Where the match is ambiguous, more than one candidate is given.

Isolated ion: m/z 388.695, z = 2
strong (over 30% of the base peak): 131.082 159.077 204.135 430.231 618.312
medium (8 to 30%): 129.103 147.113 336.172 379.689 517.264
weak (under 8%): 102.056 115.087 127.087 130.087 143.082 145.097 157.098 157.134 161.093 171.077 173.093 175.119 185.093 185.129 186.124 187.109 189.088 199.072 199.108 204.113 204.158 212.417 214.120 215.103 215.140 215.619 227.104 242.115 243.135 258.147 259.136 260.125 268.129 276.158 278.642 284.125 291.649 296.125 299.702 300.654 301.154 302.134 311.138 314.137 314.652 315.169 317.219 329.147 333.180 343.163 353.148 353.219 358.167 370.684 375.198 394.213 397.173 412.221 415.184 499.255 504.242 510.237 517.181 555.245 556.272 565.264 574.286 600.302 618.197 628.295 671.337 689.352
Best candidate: SATSPEGK (confidence 99%)
Modifications: none; Chemical formula: C31H53N9O14; Calculated mass: 775.3712 Da; Backbone bonds with an ion: 7 of 7; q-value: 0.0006; Protein's organism: Homo sapiens; Precursor neutral mass: 775.375 Da
Assigned peaks:
mz,ion
131.082,a2
430.231,y4
618.312,y6
204.135,y2
159.077,b2
517.264,y5
147.113,y1
129.103,y1-H2O
336.172,y7-H2O++
379.689,p-H2O++
284.125,internal PEG
227.104,internal PE
186.124,y2-H2O
412.221,y4-H2O
171.077,internal TS-H2O
189.088,internal TS
329.147,b4-H2O
161.093,internal TS-CO
130.087,y1-NH3
315.169,y3-H2O
242.115,b3-H2O
333.180,y3
689.352,y7
600.302,y6-H2O
499.255,y5-H2O
300.654,y6-H2O++
671.337,y7-H2O
173.093,internal AT
260.125,b3
215.619,y4++
259.136,y5++
185.093,internal SP
314.137,internal SPE
199.108,internal PE-CO
102.056,imm(E)
415.184,internal TSPE
145.097,internal AT-CO
555.245,b6-H2O
187.109,y2-NH3
157.098,internal SP-CO
296.125,internal SPE-H2O

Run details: The sample under study is from Homo sapiens. Recorded for this sample: strain: U-2 OS; material: cells. Digestion was done with trypsin. Instrument: Q Exactive HF (fragmentation by HCD).